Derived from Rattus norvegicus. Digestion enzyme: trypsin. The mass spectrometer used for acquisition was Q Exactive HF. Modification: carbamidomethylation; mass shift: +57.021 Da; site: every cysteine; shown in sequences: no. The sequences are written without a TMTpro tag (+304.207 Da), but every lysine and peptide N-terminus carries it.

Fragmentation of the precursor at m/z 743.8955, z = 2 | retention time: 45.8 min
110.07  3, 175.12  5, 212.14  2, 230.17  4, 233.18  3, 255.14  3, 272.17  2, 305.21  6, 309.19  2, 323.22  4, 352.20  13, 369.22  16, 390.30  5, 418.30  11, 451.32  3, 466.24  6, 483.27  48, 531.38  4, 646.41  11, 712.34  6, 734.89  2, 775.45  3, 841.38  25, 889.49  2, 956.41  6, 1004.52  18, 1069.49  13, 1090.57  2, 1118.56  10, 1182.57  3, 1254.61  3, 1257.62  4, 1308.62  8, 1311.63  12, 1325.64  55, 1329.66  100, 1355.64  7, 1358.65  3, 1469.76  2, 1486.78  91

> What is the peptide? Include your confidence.
1) ILDENDNPPR | near certain

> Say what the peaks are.
prec+ 1486.78, y4+ 483.27, y7+ 841.38, b6+ 1004.52, y3+ 369.22, y9+ 1069.49, y3-NH3+ 352.20, b1+ 418.30, b3+ 646.41, b7+ 1118.56, y6+ 712.34, y4-NH3+ 466.24, y8+ 956.41, intact tag 305.21, a1+ 390.30, y1+ 175.12, b2+ 531.38, b4+ 775.45, y2-NH3+ 255.14, b5+ 889.49, a7+ 1090.57, prec-H2O++ 734.89, y2+ 272.17

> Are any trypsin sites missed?
There are none.